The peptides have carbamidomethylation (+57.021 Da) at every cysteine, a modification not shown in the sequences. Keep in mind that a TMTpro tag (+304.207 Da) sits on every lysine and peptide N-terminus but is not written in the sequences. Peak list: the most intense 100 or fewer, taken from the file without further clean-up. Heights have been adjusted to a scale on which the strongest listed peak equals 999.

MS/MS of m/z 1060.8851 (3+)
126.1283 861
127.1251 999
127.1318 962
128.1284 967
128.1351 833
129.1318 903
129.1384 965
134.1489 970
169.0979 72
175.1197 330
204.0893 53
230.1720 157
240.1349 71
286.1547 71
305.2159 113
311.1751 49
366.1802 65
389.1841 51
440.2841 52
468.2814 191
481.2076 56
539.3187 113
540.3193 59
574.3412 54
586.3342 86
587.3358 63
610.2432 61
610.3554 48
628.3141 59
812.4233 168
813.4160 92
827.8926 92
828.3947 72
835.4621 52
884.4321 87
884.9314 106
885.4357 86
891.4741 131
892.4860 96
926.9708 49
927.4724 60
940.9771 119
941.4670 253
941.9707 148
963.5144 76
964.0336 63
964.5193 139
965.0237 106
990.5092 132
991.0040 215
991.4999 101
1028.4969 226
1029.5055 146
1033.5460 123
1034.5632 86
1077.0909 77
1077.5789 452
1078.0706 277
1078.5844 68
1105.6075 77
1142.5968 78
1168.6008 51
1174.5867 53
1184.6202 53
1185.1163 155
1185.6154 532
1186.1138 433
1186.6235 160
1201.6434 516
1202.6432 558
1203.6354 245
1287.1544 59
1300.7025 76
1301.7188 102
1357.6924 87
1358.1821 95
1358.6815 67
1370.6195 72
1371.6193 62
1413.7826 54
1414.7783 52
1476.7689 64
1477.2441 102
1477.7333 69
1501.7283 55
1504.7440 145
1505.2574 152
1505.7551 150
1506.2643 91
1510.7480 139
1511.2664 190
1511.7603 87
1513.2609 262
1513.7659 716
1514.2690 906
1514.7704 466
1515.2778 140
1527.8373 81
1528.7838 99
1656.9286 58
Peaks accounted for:
175.1197 y1
574.3412 y5
891.4741 y8
1033.5460 y10
1201.6434 y12
1300.7025 y13
1413.7826 y14
964.0336 y18²⁺
1077.0909 y20²⁺
1185.1163 y22²⁺
468.2814 b1
539.3187 b2
610.3554 b3
812.4233 b5
1028.4969 b7
827.8926 b12²⁺
884.4321 b13²⁺
940.9771 b14²⁺
990.5092 b15²⁺
286.1547 y2-NH3
1184.6202 y12-NH3
440.2841 a1
240.1349 internal PAA
311.1751 internal PAAA
389.1841 internal AGPY
305.2159 cleaved tag
126.1283 tag reporter
127.1251 tag reporter
127.1318 tag reporter
128.1284 tag reporter
128.1351 tag reporter
129.1318 tag reporter
129.1384 tag reporter
134.1489 tag reporter
540.3193 b2 M+1
828.3947 b12²⁺ M+1
884.9314 b13²⁺ M+1
885.4357 b13²⁺ M+2
991.0040 b15²⁺ M+1
991.4999 b15²⁺ M+2
1029.5055 b7 M+1
1202.6432 y12 M+1
1414.7783 y14 M+1
Shortlist:
1. YAASDSEPERDELLVPAAAGPYATVQR (confidence 99%)
Modified residues: only the fixed ones
Monoisotopic mass: 3179.6060 Da
Precursor error: +8.6 ppm
Cleavages seen: 14 of 26
Protein's organism: Mus musculus
Residues the ladder does not order: S4-D5, S6-E7, P8-E9, R10-E12, P16-A17, G20-Y22, A23-Q26

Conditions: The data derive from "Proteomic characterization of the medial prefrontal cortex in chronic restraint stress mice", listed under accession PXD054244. Derived from Mus musculus. Digestion was done with trypsin. Note that the instrument was Orbitrap Fusion Lumos.